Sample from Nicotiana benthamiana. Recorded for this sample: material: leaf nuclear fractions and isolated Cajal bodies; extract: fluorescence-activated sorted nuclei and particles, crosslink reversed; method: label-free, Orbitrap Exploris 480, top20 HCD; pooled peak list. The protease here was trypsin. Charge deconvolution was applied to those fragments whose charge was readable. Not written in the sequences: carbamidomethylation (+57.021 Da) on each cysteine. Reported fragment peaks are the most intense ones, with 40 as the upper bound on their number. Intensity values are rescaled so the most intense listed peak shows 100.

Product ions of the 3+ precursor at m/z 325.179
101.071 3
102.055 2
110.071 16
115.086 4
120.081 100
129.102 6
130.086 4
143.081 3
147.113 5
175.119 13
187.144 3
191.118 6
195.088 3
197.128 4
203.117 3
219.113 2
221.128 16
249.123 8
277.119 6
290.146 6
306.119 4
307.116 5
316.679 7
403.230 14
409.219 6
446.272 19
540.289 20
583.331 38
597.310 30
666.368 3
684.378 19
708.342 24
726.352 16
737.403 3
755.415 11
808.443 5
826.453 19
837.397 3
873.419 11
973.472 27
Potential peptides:
- FAATHGTLR, very strong, 99%
Mods: none | Share of listed intensity explained: 55% | Bond coverage: 6 of 8 | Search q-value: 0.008
Interpreted peaks: 110.071 imm. H; 115.086 internal-AA-CO; 120.081 imm. F; 143.081 internal-AA; 175.119 y1; 191.118 a2; 195.088 internal-HG; 219.113 b2; 409.219 internal-HGTL; 446.272 y4; 583.331 y5; 666.368 y6-H2O; 684.378 y6; 737.403 y7-H2O; 755.415 y7; 808.443 y8-H2O; 826.453 y8